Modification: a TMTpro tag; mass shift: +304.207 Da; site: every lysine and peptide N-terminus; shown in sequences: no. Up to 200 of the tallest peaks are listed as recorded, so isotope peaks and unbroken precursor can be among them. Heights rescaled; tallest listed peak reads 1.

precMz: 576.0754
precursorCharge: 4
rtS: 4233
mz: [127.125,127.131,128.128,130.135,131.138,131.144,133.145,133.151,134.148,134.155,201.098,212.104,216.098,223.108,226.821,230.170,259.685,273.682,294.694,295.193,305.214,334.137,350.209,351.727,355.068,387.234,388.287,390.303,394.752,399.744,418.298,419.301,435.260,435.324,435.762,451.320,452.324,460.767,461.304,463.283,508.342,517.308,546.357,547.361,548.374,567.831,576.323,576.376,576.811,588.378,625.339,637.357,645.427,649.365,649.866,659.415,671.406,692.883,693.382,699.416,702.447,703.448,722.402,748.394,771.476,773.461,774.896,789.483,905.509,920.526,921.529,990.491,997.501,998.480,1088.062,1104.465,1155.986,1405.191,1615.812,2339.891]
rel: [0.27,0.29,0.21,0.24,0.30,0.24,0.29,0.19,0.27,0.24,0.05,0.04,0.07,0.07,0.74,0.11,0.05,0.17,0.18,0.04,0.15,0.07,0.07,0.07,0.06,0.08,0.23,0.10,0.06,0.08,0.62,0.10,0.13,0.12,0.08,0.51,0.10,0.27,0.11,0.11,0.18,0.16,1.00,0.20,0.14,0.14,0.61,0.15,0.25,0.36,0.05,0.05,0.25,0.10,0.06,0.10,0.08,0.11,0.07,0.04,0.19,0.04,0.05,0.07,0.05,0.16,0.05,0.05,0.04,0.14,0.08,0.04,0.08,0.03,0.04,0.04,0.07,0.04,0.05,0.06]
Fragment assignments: reporter ion = 127.125, reporter ion = 127.131, reporter ion = 128.128, reporter ion = 130.135, reporter ion = 131.138, reporter ion = 131.144, reporter ion = 133.145, reporter ion = 133.151, reporter ion = 134.148, reporter ion = 134.155, internal SQ = 216.098, y2^2 = 294.694, y2^2 isotope = 295.193, whole tag = 305.214, y4^2 = 387.234, a1 = 390.303, b1 = 418.298, b1 isotope = 419.301, y1 = 451.320, y1 isotope = 452.324, y5^2 = 460.767, y6^2 = 517.308, b2 = 546.357, b2 isotope = 547.361, y7^2 = 567.831, y2 = 588.378, b3 = 645.427, y8^2 = 649.365, y8^2 isotope = 649.866, y3 = 659.415, y9^2 = 692.883, y9^2 isotope = 693.382, b4 = 702.447, b4 isotope = 703.448, y10-NH3^2 = 748.394, b5-H2O = 771.476, y4 = 773.461, b5 = 789.483, y5 = 920.526, y5 isotope = 921.529
Peptide: LQVGSQSYTIFNAHK (99%)
Modified residues: only the fixed ones
Monoisotopic mass: 2300.2774 Da
Matched intensity: 64%
Cleavages seen: 14 of 14
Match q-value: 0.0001
Stretches of unproven order: none

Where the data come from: Source species: Bdellovibrio bacteriovorus HD100. For digestion, trypsin was used. MS used: Orbitrap Fusion Lumos.